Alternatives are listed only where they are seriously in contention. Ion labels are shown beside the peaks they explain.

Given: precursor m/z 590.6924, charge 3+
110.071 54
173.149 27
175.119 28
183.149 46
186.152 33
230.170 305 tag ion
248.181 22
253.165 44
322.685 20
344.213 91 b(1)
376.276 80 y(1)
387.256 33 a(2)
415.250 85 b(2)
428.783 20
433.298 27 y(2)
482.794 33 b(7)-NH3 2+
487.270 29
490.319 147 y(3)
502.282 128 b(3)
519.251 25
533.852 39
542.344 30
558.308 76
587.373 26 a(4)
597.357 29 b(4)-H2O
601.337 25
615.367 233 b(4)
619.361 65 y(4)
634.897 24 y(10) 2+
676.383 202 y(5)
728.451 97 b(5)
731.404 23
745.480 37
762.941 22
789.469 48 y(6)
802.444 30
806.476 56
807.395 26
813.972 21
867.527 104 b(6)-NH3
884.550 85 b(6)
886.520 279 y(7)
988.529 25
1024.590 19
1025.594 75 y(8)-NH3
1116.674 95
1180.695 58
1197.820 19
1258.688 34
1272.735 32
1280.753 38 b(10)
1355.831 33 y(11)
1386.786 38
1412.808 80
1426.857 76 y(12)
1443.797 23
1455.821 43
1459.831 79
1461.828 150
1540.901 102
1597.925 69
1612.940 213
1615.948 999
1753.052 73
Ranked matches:
1) [+229.1629]-NASLIRPLGEGGK[+229.1629] (near certain, 99%)
Modifications: a TMT 6/10/11-plex tag on the N-terminus and a TMT 6/10/11-plex tag on K13 | Formula: C72[13C]8H138N20[15N]2O22 | Matched intensity: 45% | Backbone bonds with an ion: 12 of 12 | Protein match: Conserved oligomeric Golgi complex subunit 5 (COG5, A0A8C0P1H8) | Position in protein: 843-855 | Organism: Canis lupus

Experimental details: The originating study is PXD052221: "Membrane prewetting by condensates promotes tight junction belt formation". The specimen is from Canis lupus familiaris. Conditions of this sample: strain: MDCK-II. Cleavage enzyme: trypsin. Instrument of acquisition: Orbitrap Fusion Lumos.